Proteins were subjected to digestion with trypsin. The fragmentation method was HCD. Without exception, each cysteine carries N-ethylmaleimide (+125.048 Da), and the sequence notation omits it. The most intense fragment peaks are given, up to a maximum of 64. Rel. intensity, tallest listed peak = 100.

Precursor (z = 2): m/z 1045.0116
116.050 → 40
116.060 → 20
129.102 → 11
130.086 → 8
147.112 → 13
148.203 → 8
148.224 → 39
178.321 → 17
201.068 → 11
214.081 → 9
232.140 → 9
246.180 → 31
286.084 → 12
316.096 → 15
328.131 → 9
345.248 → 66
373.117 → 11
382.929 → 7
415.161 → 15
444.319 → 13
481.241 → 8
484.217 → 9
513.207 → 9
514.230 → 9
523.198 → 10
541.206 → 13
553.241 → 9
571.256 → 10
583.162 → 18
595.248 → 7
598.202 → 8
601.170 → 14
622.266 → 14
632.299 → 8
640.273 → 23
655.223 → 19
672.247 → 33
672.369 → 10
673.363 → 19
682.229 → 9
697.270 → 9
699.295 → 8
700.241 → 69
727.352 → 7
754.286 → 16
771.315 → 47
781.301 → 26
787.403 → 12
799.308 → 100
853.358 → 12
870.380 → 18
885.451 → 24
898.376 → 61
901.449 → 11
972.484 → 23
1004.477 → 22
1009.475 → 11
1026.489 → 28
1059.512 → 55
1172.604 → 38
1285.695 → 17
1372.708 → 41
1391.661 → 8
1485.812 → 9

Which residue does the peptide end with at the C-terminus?
Arginine (R).

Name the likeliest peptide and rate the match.
- TDGENSLSLLSANNPSSAVGR 99%

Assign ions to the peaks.
232.140  y2
673.363  y7
787.403  y8
901.449  y9
972.484  y10
1059.512  y11
1172.604  y12
1285.695  y13
1372.708  y14
1485.812  y15
699.295  b7-H2O

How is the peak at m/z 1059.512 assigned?
Peak at m/z 1059.512, assigned y11: the last 11 residues (SANNPSSAVGR), charge 1+.